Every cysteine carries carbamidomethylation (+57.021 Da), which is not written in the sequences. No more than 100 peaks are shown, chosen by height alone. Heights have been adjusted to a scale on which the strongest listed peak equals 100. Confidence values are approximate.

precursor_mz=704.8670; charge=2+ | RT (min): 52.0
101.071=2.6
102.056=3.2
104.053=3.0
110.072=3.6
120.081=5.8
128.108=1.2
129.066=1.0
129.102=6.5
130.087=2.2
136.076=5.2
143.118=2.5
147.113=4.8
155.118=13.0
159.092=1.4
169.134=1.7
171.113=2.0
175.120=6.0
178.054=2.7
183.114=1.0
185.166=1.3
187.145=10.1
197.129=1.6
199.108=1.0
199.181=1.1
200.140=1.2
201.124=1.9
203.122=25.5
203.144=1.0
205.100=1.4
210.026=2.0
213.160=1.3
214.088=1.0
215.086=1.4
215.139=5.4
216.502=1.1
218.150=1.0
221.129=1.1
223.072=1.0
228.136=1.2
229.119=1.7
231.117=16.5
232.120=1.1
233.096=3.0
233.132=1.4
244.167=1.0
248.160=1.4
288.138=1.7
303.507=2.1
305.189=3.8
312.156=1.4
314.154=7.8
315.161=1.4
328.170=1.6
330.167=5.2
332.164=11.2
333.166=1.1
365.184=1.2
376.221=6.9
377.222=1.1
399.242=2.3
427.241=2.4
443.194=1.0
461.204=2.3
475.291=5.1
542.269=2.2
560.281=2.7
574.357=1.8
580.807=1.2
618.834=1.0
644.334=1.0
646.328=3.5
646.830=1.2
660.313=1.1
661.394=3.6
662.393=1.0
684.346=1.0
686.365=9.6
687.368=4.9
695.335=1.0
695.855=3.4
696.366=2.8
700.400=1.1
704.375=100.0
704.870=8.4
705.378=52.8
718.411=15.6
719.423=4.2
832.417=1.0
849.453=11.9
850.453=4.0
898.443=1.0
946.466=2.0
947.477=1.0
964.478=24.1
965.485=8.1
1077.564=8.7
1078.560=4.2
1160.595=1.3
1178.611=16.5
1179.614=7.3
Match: VMTLDMGSVVAGTK
Confidence in the match: 99%
Close rivals: none found
Modified residues: none; Molecular formula: C59H105N15O20S2; Precursor mass error: +6.6 ppm; Matched intensity: 50%; Bonds covered: 11 of 13; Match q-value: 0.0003; Observed mass: 1407.719 Da
Ion assignments: internal AG-CO at 101.071, Imm-M at 104.053, internal AG at 129.066, y1-H2O at 129.102, y1-NH3 at 130.087, internal VA-CO at 143.118, y1 at 147.113, internal VA at 171.113, internal TL-CO at 187.145, internal TL-H2O at 197.129, internal LD-CO at 201.124, a2 at 203.122, internal MT-CO at 205.100, internal MT-H2O at 215.086, internal TL at 215.139, internal VAG at 228.136, internal LD at 229.119, b2 at 231.117, b2 isotope at 232.120, internal MT at 233.096, y2 at 248.160, internal TLD-H2O at 312.156, b3-H2O at 314.154, internal TLD at 330.167, b3 at 332.164, b3 isotope at 333.166, y4 at 376.221, y4 isotope at 377.222, b4-H2O at 427.241, y5 at 475.291, b5-H2O at 542.269, b5 at 560.281, y6 at 574.357, y12-H2O++ at 580.807, y13-H2O++ at 646.328, y13-H2O++ isotope at 646.830, y7 at 661.394, y7 isotope at 662.393, prec-H2O++ at 695.855, y8-H2O at 700.400, y8 at 718.411, y9-NH3 at 832.417, y9 at 849.453, y9 isotope at 850.453, y10-H2O at 946.466, y10-H2O isotope at 947.477, y10 at 964.478, y10 isotope at 965.485, y11 at 1077.564, y11 isotope at 1078.560, y12-H2O at 1160.595, y12 at 1178.611, y12 isotope at 1179.614

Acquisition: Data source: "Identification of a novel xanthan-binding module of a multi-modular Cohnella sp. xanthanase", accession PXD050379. The specimen is from Cohnella sp. The sample: strain: 56 VKM B-36720; genome: JAZDQE000000000; material: culture supernatant (secretome); extract: in-gel tryptic digest. The proteins had been digested by trypsin. Instrument: Q Exactive HF (fragmentation by HCD).